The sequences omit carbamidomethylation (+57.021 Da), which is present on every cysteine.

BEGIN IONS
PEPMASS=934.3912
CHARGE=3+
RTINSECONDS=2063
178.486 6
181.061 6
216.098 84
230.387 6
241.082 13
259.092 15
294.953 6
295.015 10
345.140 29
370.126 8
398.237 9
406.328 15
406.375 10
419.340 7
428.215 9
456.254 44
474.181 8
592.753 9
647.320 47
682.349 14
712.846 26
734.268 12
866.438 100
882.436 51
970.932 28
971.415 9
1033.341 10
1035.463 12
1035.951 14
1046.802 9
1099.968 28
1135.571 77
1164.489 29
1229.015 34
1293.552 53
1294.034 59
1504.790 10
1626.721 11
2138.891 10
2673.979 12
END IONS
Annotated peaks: 456.254: y4; 682.349: y6; 866.438: y8; 647.320: y12^2; 712.846: y13^2; 970.932: y17^2; 1035.463: y18^2; 1099.968: y19^2; 1164.489: y20^2; 1229.015: y21^2; 1293.552: y22^2; 216.098: b2; 345.140: b3; 474.181: b4; 241.082: internal EE-H2O; 259.092: internal EE; 428.215: internal PSKD
Putative peptide: SQEEEEEEEEEMPSKDPSPEPPSR
Reliability: high, 90%
Alternatives: -
PTMs: none
Formula: C113H173N29O52S
Error: +0.5 ppm
Explained intensity: 60%
Cleavages seen: 11 of 23
Residues whose order the peaks leave open: S1-Q2, P13-D16, P17-S18, P19-E20, P21-R24

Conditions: This one is from Homo sapiens. The method of fragmentation was HCD.